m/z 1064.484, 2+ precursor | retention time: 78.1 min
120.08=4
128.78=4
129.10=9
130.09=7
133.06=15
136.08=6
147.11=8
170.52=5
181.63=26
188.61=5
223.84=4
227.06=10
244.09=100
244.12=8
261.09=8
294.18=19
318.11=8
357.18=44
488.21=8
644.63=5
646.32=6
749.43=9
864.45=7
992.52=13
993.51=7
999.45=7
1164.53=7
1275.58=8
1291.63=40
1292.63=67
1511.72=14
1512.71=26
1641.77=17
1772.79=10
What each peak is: 120.08 (immonium F), 129.10 (y1-H2O), 130.09 (y1-NH3), 136.08 (immonium Y), 147.11 (y1), 227.06 (b2-NH3), 244.09 (b2), 261.09 (internal ME), 294.18 (y2), 318.11 (internal MEG), 357.18 (b3), 488.21 (b4), 646.32 (y11(2+)), 749.43 (y6), 864.45 (y7), 992.52 (y8), 1291.63 (y11), 1511.72 (y13), 1512.71 (y13 iso1)
Top hit: DQLMEGYPSDQDRDAIFK
Confidence: 0.99
Other candidates: none
Chemical formula: C91H138N24O33S
Explained intensity: 64%
Bond coverage: 10 of 17
Protein: Protein THYLAKOID FORMATION 1, chloroplastic (THF1, Q9SKT0)
Position in protein: 121-138
Organism: Arabidopsis thaliana
Precursor neutral mass: 2126.953 Da

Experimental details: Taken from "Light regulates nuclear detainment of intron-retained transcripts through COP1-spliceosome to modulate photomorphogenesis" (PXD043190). The sample was sourced from Arabidopsis thaliana. Recorded for this sample: genotype: DCS1 overexpression (YFP tag); treatment: immunoprecipitation bait DCS1 (YFP tag). Peptides were generated by digestion with trypsin. The measurements used Orbitrap Fusion as the mass spectrometer and HCD for fragmentation.